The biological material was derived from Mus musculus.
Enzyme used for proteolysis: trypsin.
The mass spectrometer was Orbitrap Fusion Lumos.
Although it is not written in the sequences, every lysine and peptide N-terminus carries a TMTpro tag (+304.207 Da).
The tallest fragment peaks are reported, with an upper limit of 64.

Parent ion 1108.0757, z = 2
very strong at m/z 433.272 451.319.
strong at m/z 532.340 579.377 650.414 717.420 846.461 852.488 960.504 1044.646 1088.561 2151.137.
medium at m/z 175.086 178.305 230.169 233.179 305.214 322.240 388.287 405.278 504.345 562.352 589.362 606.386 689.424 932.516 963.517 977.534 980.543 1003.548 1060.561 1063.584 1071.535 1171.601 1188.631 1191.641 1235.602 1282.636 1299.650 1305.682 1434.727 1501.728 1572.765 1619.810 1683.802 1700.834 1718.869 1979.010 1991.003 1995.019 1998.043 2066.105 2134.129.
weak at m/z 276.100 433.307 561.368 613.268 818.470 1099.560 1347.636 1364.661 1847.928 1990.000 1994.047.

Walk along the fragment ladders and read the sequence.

With a charge of 2+, the precursor at m/z 1108.0757 amounts to 2214.137 Da as a neutral molecule.

The y series goes from the C-terminus, and its starting value is water plus a proton (19.018):
y1 451.319: +432.301 = K(+304.21)
y2 579.377: +128.058 = Q
y3 650.414: +71.037 = A
y? 852.488: +202.074 = maybe A + M, or C + V, or D + S; order not shown
y? 980.543: +128.055 = Q
y? 1683.802: +703.259 = an unread stretch
Whole peptide (MH+) minus the last y ion: 531.34 = maybe A + R, or L/I + N, or Q + V, after taking off the terminal +304.21; order not shown

b series, read from the N-terminus, starting from a proton (1.007):
b1 433.272: +432.265 = Q with the terminal +304.21
b2 532.340: +99.068 = V
b3 589.362: +57.022 = G
b4 717.420: +128.058 = Q
b5 846.461: +129.041 = E
b6 960.504: +114.043 = N
b7 1088.561: +128.057 = Q
b8 1235.602: +147.041 = M(+15.99)

So far the sequence reads QVGQENQM[Oxidation]Q(202.074 Da)AQK, with masses in place of the unread parts.

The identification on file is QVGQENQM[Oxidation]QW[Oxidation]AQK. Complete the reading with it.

The gap of 202.074 is W[Oxidation], calculated 202.074.
Calculated mass 2214.135 Da; observed 2214.137 Da.

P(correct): 90%
Peaks accounted for:
- internal QM[Oxidation], 276.100
- tag ion, 305.214
- a1+, 405.278
- b1+, 433.272
- y1-H2O+, 433.307
- y1+, 451.319
- a2+, 504.345
- b2+, 532.340
- a3+, 561.368
- y2-NH3+, 562.352
- y2+, 579.377
- b3+, 589.362
- y3+, 650.414
- a4+, 689.424
- b4+, 717.420
- a5+, 818.470
- b5+, 846.461
- y4+, 852.488
- b6+, 960.504
- y5-NH3+, 963.517
- y5+, 980.543
- a7+, 1060.561
- y6-CH4SO+, 1063.584
- b7-NH3+, 1071.535
- b7+, 1088.561
- parent-NH3++, 1099.560
- b8-CH4SO+, 1171.601
- y7-CH4SO+, 1191.641
- b8+, 1235.602
- b9-CH4SO+, 1299.650
- y8-CH4SO+, 1305.682
- y9-CH4SO+, 1434.727
- b10-CH4SO+, 1501.728
- b11-CH4SO+, 1572.765
- y11-CH4SO+, 1619.810
- y11+, 1683.802
- b12-CH4SO+, 1700.834
- y12-CH4SO+, 1718.869